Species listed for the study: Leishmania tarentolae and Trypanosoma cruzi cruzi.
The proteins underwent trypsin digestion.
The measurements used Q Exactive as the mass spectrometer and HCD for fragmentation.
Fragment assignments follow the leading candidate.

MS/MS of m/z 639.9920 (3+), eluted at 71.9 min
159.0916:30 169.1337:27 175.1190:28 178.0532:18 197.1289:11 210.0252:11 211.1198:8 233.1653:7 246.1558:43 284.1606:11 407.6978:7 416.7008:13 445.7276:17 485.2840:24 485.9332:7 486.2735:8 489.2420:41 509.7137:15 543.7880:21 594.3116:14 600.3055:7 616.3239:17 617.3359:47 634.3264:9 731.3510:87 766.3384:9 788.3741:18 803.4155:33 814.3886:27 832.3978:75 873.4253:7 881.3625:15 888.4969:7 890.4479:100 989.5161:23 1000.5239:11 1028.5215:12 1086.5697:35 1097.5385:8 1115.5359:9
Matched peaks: [(175.1190, "y1 +R"), (246.1558, "y2 +A"), (489.2420, "y4 +NE"), (617.3359, "y5 +K"), (803.4155, "y6 +W"), (890.4479, "y7 +S"), (445.7276, "y7²⁺"), (989.5161, "y8 +V"), (1086.5697, "y9 +P"), (543.7880, "y9²⁺"), (594.3116, "y10²⁺ +T"), (485.2840, "b5"), (616.3239, "b6 +M"), (731.3510, "b7 +D"), (832.3978, "b8 +T"), (416.7008, "b8²⁺"), (1028.5215, "b10 +PV"), (600.3055, "y5-NH3"), (873.4253, "y7-NH3"), (211.1198, "b2-NH3"), (814.3886, "b8-H2O"), (407.6978, "b8-H2O²⁺"), (1097.5385, "b11-H2O"), (1000.5239, "a10"), (169.1337, "internal PV-CO"), (197.1289, "internal PV"), (284.1606, "internal PVS"), (159.0916, "Imm-W")]
Ranking: {"ARGTVMDTPVSWKNEAR": 0.99}
PTMs: none
Calculated monoisotopic mass: 1916.9527 Da
Precursor mass error: +0.8 ppm
Bond coverage: 11 of 16
Taxon: Leishmania tarentolae
Residues whose order the peaks leave open: A1-V5, N14-E15